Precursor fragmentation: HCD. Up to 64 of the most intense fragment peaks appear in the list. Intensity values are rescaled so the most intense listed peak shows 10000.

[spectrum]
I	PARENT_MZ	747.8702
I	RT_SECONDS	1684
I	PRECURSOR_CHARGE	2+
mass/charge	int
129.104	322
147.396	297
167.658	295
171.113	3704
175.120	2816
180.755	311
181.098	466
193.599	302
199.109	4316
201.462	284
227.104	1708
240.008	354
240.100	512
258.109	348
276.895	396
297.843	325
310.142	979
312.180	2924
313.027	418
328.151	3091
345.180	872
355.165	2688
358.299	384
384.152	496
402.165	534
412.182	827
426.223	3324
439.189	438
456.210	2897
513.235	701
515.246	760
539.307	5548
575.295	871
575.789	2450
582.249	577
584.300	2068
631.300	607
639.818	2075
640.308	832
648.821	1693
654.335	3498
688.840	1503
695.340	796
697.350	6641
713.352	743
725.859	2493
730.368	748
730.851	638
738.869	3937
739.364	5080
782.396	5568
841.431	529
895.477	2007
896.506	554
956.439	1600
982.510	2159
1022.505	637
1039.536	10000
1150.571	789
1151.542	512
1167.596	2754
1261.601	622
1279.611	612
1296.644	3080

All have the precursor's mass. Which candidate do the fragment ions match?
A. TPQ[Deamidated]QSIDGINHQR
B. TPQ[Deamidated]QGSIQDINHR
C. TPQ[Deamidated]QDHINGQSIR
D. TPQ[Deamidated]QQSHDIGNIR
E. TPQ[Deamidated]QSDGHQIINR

B, which is TPQ[Deamidated]QGSIQDINHR.

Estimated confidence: confident
Fragment annotation: y1 175.12 | y2 312.18 | y3 426.22 | y4 539.31 | y5 654.34 | y6 782.40 | y7 895.48 | y8 982.51 | y9 1039.54 | y10 1167.60 | y10^2 584.30 | y11 1296.64 | y11^2 648.82 | y12^2 697.35 | b2 199.11 | b3 328.15 | b4 456.21 | b5 513.24 | b7 713.35 | b9 956.44 | y9-17 1022.51 | y10-17 1150.57 | y10-18^2 575.30 | y10-17^2 575.79 | y11-17 1279.61 | y11-18^2 639.82 | y11-17^2 640.31 | y12-17^2 688.84 | b2-18 181.10 | b3-18 310.14 | b4-17 439.19 | b6-18 582.25 | b7-18 695.34 | a2 171.11 | precursor-18^2 738.87 | precursor-17^2 739.36 | internal PQ[Deamidated] 227.10 | internal Q[Deamidated]Q 258.11 | internal PQ[Deamidated]Q 355.17 | internal Q[Deamidated]QGS 402.17 | internal PQ[Deamidated]QG 412.18